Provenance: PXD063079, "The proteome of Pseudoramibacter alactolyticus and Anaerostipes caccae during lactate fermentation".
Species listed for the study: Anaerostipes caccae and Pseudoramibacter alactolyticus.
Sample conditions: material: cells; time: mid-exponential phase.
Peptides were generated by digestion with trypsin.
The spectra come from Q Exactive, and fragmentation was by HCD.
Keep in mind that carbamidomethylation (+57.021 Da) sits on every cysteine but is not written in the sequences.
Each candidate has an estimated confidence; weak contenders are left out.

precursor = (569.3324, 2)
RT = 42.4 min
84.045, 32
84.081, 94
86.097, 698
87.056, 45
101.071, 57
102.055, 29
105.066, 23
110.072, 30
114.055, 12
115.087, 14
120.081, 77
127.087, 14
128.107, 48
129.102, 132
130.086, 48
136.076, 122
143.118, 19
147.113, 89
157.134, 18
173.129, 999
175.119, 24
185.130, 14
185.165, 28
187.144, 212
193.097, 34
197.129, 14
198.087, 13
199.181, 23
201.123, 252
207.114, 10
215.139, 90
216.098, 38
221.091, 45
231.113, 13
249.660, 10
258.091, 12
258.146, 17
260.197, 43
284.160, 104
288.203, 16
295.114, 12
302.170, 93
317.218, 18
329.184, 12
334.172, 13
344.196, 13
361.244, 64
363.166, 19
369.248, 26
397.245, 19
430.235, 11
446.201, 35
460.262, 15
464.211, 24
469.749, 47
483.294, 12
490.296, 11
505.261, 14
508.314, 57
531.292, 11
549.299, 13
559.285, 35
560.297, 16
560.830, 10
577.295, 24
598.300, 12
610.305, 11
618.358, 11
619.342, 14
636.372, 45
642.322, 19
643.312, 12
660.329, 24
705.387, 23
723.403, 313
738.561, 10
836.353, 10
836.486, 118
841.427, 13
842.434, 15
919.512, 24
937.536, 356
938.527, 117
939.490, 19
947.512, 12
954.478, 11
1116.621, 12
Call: SITLSQFTLK, probability 99%
Mods: none
Chemical formula: C52H88N12O16
Precursor mass error: +5.4 ppm
Cleavages seen: 8 of 9
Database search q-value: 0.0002
Source protein: Beta sliding clamp (dnaN, B0MGR3)
Precursor neutral mass: 1136.650 Da
Residues the ladder does not order: S1-I2
Fragment matches:
mz,ion
173.129,a2+
86.097,L/I immonium
937.536,y8+
723.403,y6+
201.123,b2+
187.144,int IT-CO
129.102,y1-H2O+
836.486,y7+
284.160,b3-H2O+
84.081,K-NH3 immonium
302.170,b3+
215.139,int IT
147.113,y1+
120.081,F immonium
361.244,y3+
101.071,Q immonium
508.314,y4+
130.086,y1-NH3+
636.372,y5+
260.197,y2+
216.098,int SQ
84.045,Q-NH3 immonium
464.211,int SQFT
705.387,y6-H2O+
397.245,b4-H2O+
363.166,int SQF
460.262,y8-H2O++
197.129,int IT-H2O
619.342,y5-NH3+
198.087,int SQ-H2O
329.184,int LSQ
618.358,y5-H2O+